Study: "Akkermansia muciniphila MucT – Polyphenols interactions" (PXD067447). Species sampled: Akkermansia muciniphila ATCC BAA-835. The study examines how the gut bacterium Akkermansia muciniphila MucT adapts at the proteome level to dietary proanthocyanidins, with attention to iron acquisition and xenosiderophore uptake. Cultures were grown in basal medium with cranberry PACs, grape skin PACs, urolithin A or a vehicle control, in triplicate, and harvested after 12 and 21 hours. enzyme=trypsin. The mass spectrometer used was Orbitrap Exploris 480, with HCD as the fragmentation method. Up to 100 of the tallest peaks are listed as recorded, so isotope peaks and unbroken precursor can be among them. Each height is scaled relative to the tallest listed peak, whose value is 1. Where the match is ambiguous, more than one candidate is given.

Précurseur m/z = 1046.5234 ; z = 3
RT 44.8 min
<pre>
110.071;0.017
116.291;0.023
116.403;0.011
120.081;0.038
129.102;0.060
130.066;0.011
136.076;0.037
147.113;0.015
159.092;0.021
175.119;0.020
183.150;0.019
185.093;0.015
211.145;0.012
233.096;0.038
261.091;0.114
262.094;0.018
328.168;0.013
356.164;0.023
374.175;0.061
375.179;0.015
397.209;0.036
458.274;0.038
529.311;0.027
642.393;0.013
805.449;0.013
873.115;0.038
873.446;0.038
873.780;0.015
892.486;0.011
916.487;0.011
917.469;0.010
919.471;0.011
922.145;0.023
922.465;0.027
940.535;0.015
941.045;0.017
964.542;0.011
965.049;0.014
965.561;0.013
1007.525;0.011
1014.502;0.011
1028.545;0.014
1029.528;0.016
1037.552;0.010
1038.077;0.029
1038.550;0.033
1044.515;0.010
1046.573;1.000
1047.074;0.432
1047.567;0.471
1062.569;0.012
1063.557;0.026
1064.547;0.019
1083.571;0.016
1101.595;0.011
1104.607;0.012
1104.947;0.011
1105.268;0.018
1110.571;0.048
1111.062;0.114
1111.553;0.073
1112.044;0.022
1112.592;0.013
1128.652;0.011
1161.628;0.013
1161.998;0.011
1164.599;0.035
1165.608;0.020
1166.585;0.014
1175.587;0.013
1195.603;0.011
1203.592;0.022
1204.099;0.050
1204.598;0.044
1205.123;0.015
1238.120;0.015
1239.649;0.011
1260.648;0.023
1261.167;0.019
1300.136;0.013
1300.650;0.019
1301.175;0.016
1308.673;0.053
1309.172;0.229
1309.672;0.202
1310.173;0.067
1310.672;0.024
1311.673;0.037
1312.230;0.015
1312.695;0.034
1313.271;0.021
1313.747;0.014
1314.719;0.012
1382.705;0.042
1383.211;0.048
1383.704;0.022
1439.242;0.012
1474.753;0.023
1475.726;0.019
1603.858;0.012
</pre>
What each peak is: 120.081 F immonium, 136.076 Y immonium, 175.119 y1, 183.150 int PL-CO, 211.145 int PL, 233.096 a2, 261.091 b2, 262.094 b2 iso1, 356.164 b3-H2O, 374.175 b3, 375.179 b3 iso1, 397.209 int PLGE, 458.274 y4, 529.311 y5, 642.393 y6, 805.449 y7, 892.486 y8, 1014.502 b9, 1063.557 y10, 1111.062 y20 2+, 1164.599 y11, 1165.608 y11 iso1, 1166.585 y21-H2O 2+, 1175.587 y21 2+, 1204.099 y22 2+, 1204.598 y22 2+ iso1, 1260.648 y23 2+, 1300.136 y24-H2O 2+, 1309.172 y24 2+, 1309.672 y24 2+ iso1, 1310.173 y24 2+ iso2, 1310.672 y24 2+ iso3, 1311.673 y12, 1382.705 y25 2+, 1383.211 y25 2+ iso1, 1383.704 y25 2+ iso2, 1439.242 y26 2+, 1474.753 y13
Proposed sequence: EMIFPLGEPN(deam)TAYAKYFTGNSYLAPVSR
Posterior probability: 50%
Close rivals: EMIFPLGEPNTAYAKYFTGNSYLAPVSR isolated at M+1 [10%]; something unlisted [40%]
The extra dalton could be deamidation or an isotope peak.
Neutral mass: 3136.548 Da